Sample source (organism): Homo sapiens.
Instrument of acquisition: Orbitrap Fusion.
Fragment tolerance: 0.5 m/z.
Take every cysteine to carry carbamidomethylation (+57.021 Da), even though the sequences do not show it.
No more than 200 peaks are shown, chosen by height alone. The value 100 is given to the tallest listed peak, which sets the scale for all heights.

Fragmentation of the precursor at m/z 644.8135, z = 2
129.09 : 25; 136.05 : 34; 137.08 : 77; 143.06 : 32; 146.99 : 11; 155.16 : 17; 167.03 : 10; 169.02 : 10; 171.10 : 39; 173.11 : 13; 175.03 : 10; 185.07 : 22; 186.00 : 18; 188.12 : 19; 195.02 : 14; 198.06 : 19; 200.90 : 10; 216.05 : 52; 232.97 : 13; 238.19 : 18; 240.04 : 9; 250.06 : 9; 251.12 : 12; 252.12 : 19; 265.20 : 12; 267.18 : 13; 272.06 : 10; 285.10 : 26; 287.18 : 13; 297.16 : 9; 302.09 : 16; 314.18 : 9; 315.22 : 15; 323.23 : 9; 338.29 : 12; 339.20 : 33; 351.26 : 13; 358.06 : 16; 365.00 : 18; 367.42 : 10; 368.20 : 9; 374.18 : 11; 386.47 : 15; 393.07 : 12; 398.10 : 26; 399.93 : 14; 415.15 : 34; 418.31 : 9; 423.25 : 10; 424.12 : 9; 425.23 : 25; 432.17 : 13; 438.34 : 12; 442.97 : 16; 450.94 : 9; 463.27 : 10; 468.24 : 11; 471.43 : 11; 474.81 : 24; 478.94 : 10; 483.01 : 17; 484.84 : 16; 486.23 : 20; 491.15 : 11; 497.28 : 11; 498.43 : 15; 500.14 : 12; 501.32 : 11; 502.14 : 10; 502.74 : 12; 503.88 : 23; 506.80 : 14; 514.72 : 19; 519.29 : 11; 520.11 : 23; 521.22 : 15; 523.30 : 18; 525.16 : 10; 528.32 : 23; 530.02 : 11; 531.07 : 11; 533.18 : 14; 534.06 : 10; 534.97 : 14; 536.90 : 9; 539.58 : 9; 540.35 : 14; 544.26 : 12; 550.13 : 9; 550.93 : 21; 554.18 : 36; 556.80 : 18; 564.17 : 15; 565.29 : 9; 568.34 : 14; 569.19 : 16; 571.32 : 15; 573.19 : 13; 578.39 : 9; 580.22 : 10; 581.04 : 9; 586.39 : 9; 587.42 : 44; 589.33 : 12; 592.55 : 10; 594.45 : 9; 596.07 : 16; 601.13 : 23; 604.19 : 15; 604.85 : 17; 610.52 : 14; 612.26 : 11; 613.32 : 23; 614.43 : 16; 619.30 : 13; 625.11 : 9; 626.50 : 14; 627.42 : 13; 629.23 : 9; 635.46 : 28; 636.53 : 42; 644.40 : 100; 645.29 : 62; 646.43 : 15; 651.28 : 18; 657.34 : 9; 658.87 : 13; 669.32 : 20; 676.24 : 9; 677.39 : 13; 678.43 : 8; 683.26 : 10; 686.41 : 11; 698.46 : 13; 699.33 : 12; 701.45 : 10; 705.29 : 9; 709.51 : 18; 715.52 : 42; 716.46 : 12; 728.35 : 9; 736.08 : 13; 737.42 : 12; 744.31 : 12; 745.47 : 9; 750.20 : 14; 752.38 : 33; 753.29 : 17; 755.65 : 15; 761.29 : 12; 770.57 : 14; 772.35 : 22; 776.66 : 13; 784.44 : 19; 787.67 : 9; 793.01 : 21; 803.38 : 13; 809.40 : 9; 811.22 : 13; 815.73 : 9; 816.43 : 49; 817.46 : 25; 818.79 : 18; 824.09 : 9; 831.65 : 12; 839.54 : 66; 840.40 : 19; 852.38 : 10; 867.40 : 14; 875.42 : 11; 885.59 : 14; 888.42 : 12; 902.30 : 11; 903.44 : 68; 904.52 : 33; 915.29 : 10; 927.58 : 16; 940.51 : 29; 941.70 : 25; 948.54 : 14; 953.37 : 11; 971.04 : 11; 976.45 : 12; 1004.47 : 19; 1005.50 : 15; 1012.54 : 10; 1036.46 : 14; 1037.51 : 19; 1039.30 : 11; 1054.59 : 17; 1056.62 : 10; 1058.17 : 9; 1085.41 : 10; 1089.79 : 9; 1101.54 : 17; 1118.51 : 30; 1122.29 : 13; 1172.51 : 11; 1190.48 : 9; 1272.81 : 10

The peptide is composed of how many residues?
Peptide length = 12 residues.

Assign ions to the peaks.
m/z 185.07: y1 +R(+10)
m/z 339.20: y3 +GP
m/z 486.23: y4 +M(ox)
m/z 587.42: y5 +T
m/z 715.52: y6 +Q
m/z 816.43: y7 +T
m/z 903.44: y8 +S
m/z 1004.47: y9 +T
m/z 1118.51: y10 +N
m/z 171.10: b2 +VA
m/z 285.10: b3 +N
m/z 803.38: b8
m/z 265.20: y2-NH3
m/z 468.24: y4-H2O
m/z 267.18: b3-H2O
m/z 143.06: a2
m/z 716.46: y6 isotope
m/z 817.46: y7 isotope
m/z 904.52: y8 isotope
m/z 1005.50: y9 isotope

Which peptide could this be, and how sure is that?
VANTSTQTM(ox)GPR(+10) (secure, 99%)

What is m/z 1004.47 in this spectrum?
m/z 1004.47 is due to y9, that is, the last 9 residues (TSTQTMGPR), charge 1+.

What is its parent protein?
Polyadenylate-binding protein 1 (PABPC1, P11940), residues 482 to 493.